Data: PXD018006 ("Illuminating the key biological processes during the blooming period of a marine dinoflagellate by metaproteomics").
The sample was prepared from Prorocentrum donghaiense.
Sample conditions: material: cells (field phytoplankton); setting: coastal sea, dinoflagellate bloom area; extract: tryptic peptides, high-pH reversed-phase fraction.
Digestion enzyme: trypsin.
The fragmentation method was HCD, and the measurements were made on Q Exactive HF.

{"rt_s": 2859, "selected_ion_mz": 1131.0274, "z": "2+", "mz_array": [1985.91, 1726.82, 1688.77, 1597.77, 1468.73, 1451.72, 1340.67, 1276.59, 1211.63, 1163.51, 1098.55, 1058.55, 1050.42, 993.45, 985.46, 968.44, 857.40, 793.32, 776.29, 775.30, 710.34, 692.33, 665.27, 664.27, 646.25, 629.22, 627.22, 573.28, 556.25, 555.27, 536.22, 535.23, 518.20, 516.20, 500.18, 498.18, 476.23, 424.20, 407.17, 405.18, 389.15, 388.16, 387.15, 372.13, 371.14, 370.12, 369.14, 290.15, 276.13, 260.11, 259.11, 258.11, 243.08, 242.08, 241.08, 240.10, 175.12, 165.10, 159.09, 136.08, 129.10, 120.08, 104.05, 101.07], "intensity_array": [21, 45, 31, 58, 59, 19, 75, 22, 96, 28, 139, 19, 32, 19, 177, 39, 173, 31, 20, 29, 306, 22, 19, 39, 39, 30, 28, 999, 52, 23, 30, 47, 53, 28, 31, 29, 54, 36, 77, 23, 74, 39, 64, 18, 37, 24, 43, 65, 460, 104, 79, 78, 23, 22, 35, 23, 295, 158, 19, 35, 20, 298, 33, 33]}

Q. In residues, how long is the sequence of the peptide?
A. Length: 17 residues.

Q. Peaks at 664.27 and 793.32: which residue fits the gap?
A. The gap equals 129.05 and corresponds to glutamate (E), which has a residue mass of 129.04.

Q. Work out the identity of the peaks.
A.
- 175.12: y1
- 290.15: y2
- 476.23: y3
- 573.28: y4
- 710.34: y5
- 857.40: y6
- 985.46: y7
- 1098.55: y8
- 1211.63: y9
- 1340.67: y10
- 1468.73: y11
- 1597.77: y12
- 1726.82: y13
- 1985.91: y15
- 993.45: y15++
- 276.13: b2
- 407.17: b3
- 535.23: b4
- 664.27: b5
- 793.32: b6
- 1050.42: b8
- 1163.51: b9
- 1276.59: b10
- 1688.77: b13
- 555.27: y4-H2O
- 556.25: y4-NH3
- 692.33: y5-H2O
- 968.44: y7-NH3
- 259.11: b2-NH3
- 775.30: b6-H2O
- 776.29: b6-NH3
- 240.10: int. QE-H2O
- 258.11: int. QE
- 260.11: int. QM
- 369.14: int. QEE-H2O
- 371.14: int. MQE-H2O
- 387.15: int. QEE
- 388.16: int. QMQ
- 389.15: int. MQE
- 536.22: int. HPWD
- 101.07: imm Q
- 104.05: imm M
- 120.08: imm F
- 159.09: imm W

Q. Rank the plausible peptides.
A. FQMQEEQELLQFHPWDR [firm]

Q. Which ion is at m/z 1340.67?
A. m/z 1340.67, ion y10, the last 10 residues (ELLQFHPWDR), charge 1+.

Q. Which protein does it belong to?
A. Ubiquinol-cytochrome c reductase complex 14 kDa protein (PCOR1329_LOCUS30699, A0ABN9SM30, Prorocentrum cordatum), residues 148 to 164.